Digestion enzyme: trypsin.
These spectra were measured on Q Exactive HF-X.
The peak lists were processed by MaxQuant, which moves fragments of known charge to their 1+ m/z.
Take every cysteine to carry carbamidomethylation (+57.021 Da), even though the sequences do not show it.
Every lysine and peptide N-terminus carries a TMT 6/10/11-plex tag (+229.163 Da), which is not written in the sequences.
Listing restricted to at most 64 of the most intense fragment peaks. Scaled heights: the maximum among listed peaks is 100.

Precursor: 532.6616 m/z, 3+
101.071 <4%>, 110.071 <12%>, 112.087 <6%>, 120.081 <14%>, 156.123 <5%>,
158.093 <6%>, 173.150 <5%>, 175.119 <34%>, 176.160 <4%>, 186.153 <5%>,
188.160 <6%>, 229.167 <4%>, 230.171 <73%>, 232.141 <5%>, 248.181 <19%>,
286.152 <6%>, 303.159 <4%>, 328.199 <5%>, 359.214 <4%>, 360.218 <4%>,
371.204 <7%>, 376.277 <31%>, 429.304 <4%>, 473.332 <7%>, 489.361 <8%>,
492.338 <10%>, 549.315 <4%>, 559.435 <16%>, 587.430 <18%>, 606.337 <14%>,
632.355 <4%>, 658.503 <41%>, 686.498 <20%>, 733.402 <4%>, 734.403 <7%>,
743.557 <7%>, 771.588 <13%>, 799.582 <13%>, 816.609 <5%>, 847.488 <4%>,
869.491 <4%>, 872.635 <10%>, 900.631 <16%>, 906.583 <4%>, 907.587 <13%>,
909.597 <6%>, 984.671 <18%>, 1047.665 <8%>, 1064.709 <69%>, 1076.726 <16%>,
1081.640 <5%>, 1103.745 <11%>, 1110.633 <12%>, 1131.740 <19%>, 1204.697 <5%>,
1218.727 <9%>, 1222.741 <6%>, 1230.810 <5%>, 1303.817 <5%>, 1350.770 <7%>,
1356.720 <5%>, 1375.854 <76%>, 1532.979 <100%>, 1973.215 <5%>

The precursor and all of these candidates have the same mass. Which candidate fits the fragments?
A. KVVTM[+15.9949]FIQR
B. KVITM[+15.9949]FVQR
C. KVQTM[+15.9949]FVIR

B fits best.

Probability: 0.99
Assigned peaks: {"101.071": "Q immonium", "112.087": "R-NH3 immonium", "120.081": "F immonium", "158.093": "y1-NH3", "175.119": "y1", "230.171": "cleaved tag", "286.152": "y2-NH3", "549.315": "y4", "559.435": "a1", "587.430": "b1", "632.355": "y5-CH4SO", "658.503": "a2", "686.498": "b2", "733.402": "y6-CH4SO", "771.588": "a3", "799.582": "b3", "872.635": "a4", "900.631": "b4", "1047.665": "b5"}